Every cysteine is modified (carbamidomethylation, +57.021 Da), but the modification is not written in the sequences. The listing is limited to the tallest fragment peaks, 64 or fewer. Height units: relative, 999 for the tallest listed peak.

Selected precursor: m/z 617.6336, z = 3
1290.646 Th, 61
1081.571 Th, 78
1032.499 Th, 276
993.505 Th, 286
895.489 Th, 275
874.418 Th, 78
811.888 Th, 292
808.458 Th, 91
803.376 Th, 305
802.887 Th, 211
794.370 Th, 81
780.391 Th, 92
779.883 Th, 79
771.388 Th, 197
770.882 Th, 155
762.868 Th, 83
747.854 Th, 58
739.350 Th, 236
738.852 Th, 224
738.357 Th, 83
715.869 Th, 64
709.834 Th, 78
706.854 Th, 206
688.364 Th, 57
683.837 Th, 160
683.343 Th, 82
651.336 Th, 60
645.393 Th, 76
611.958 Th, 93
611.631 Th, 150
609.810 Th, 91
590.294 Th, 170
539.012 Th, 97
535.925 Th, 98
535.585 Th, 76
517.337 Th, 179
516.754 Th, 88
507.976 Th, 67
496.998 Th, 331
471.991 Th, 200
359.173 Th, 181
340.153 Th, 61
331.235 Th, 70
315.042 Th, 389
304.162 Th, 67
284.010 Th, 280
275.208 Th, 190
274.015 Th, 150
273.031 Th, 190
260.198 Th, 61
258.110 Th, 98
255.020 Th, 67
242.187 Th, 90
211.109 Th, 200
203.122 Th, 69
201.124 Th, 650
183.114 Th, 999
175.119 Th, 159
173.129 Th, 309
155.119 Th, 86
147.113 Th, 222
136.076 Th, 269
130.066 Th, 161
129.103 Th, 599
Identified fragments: 147.113 y1 | 275.208 y2 | 517.337 y4 | 645.393 y5 | 808.458 y6 | 895.489 y7 | 1081.571 y8 | 609.810 y9 2+ | 683.343 y10 2+ | 811.888 y12 2+ | 129.103 y1-H2O | 651.336 y10-CH4SO 2+ | 738.357 y11-H2O 2+ | 738.852 y11-NH3 2+ | 779.883 y12-CH4SO 2+ | 802.887 y12-H2O 2+ | 803.376 y12-NH3 2+ | 211.109 b2-H2O | 340.153 b3-H2O | 201.124 a2 | 611.631 precursor-H2O 3+ | 611.958 precursor-NH3 3+ | 136.076 Imm-Y | 739.350 y11-NH3 2+ isotope | 780.391 y12-CH4SO 2+ isotope
Best candidate: EVEQM[Oxidation]HWSYQELKK (99%)
Explained intensity: 43%
Protein match: Centrosomal protein of 72 kDa (CEP72, Q9P209)
Position in protein: 616-629
Precursor neutral mass: 1849.879 Da

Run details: The sample analysed here came from Homo sapiens. Acquired with HCD fragmentation.